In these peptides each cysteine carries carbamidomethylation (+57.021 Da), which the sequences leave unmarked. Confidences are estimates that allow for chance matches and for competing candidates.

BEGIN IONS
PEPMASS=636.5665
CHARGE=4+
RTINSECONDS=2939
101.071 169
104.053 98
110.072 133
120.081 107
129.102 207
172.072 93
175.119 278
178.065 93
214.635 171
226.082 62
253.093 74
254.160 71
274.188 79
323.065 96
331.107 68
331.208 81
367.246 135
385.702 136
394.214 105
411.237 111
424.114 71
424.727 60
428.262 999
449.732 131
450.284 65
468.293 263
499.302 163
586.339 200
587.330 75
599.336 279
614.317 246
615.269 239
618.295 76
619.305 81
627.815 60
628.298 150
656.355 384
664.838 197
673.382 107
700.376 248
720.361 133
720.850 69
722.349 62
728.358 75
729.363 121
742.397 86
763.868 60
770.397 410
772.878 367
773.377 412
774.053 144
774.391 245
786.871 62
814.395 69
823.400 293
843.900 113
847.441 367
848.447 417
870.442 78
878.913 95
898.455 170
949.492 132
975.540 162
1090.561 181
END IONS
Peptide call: RPLTMGNQTSETHDKFNSAPGVR - 99%
Modified residues: none | Intensity explained: 71% | Cleavages seen: 20 of 22 | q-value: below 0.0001 | Measured neutral mass: 2542.237 Da
Marked peaks: 175.119 [y1], 274.188 [y2], 331.208 [y3], 428.262 [y4], 214.635 [y4^2+], 499.302 [y5], 700.376 [y7], 847.441 [y8], 975.540 [y9], 1090.561 [y10], 614.317 [y11^2+], 664.838 [y12^2+], 729.363 [y13^2+], 772.878 [y14^2+], 823.400 [y15^2+], 254.160 [b2], 367.246 [b3], 468.293 [b4], 599.336 [b5], 656.355 [b6], 770.397 [b7], 385.702 [b7^2+], 898.455 [b8], 449.732 [b8^2+], 411.237 [y4-17], 720.361 [y13-18^2+], 720.850 [y13-17^2+], 763.868 [y14-18^2+], 814.395 [y15-18^2+], 878.913 [y16-17^2+], 450.284 [b4-18], 172.072 [GN internal], 253.093 [HD internal], 101.071 [immonium Q], 104.053 [immonium M], 110.072 [immonium H], 120.081 [immonium F], 773.377 [y14^2+ iso1]

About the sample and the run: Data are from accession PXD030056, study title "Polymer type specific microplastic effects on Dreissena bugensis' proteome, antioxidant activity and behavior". Biological source: Dreissena rostriformis bugensis. The sample: material: digestive gland. Protease for the digest: trypsin. For these measurements the instrument was Q Exactive HF-X.